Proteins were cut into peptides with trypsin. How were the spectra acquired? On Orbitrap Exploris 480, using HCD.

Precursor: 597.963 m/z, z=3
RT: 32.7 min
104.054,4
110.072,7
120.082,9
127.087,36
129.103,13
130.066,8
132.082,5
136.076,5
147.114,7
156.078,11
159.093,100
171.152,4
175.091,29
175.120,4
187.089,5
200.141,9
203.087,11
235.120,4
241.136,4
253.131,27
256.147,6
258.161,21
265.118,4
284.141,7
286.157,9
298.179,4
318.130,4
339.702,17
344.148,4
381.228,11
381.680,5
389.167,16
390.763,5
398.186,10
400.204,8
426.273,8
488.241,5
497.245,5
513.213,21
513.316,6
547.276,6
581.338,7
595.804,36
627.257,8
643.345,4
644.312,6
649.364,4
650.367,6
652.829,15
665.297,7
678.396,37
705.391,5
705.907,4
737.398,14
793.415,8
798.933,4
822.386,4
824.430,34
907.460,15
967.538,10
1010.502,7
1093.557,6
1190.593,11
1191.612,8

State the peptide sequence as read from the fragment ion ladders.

The neutral mass is 1790.867 Da for the 3+ precursor at m/z 597.963.

The y ions, taken from the C-terminus, build up from water plus a proton (19.018):
y1 156.078: +137.060 = H
y2 253.131: +97.053 = P
y3 381.228: +128.097 = K
y5 581.338: +200.110 = a mass that would fit L/I + S, or T + V
y6 678.396: +97.058 = P
y7 793.415: +115.019 = D
y8 907.460: +114.045 = N
y9 1093.557: +186.097 = W
y10 1190.593: +97.036 = P
The whole peptide (MH+) lies 601.28 above the last y ion, matching a gap (residues unknown)

Reading from the N-terminal end, the b series starts at a proton (1.007):
b2 203.087: +202.080 = a mass that would fit A + M, or C + V, or T + T
b3 389.167: +186.080 = W
b4 488.241: +99.074 = V

Joining the ladders at b 488.241 and y 1190.593: 114.05 = N

These singly charged ions give only part of the sequence: <gap 202.080>WVNPWNDP<gap 200.110>KPH.

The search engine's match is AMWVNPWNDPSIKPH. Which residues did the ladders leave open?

The gap of 202.080 is AM, calculated 202.078.
The gap of 200.110 is SI, calculated 200.116.
Total: 1790.856 Da calculated, 1790.867 Da from the precursor.

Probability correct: 0.99
Assigned peaks: y1 = 156.08, y2 = 253.13, y3 = 381.23, y5 = 581.34, y6 = 678.40, y6 2+ = 339.70, y7 = 793.42, y8 = 907.46, y9 = 1093.56, y9 2+ = 547.28, y10 = 1190.59, y10 2+ = 595.80, y11 2+ = 652.83, b2 = 203.09, b3 = 389.17, b4 = 488.24, y2-H2O = 235.12, y11-NH3 2+ = 644.31, a2 = 175.09, int PW-CO = 256.15, int WV-CO = 258.16, int PW = 284.14, int WV = 286.16, int PSI = 298.18, int MW = 318.13, int NPW = 398.19, int WVN = 400.20, int PSIK = 426.27, int PWND = 513.21, M immonium = 104.05, H immonium = 110.07, W immonium = 159.09